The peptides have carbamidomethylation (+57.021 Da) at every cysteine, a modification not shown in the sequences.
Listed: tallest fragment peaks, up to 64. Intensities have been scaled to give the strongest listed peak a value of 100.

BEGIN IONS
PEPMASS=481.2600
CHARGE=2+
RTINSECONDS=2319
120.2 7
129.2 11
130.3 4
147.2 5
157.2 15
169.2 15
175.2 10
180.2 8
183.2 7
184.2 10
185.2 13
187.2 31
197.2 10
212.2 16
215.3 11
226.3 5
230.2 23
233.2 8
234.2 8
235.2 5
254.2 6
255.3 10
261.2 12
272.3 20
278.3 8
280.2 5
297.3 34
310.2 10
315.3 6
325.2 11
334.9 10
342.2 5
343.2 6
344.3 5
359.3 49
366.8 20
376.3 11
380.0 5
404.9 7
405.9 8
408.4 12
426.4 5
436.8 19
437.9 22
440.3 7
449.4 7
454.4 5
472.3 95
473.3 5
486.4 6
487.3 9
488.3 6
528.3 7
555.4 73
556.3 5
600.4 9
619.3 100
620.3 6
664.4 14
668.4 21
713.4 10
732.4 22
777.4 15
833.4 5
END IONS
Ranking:
  AGTIM[+15.9949]ISPR (99%)
Mods: oxidation on M5
Chemical formula: C40H72N12O13S
Theoretical neutral mass: 960.5063 Da
Precursor mass error: -0.8 ppm
Matched intensity: 37%
Backbone bonds with an ion: 6 of 8
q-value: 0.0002
Taxon: Salmonella phage
Observed mass: 960.505 Da
Explained peaks: 129.2 b2, 157.2 y1-H2O, 175.2 y1, 212.2 b3-H2O, 230.2 b3, 254.2 y2-H2O, 255.3 y2-NH3, 272.3 y2, 310.2 y5++, 315.3 a4, 325.2 b4-H2O, 342.2 y3-NH3, 343.2 b4, 359.3 y3, 366.8 y6++, 454.4 y4-H2O, 619.3 y5, 620.3 y5 isotope, 732.4 y6, 833.4 y7

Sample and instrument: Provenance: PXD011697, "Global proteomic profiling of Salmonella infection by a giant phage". Species: Salmonella phage SPN3US. Sample conditions: material: cells; medium: M9CA medium with glucose. Proteolytic enzyme: trypsin. Run on Orbitrap Fusion Lumos. The fragment scans are low resolution (about ±0.5 m/z).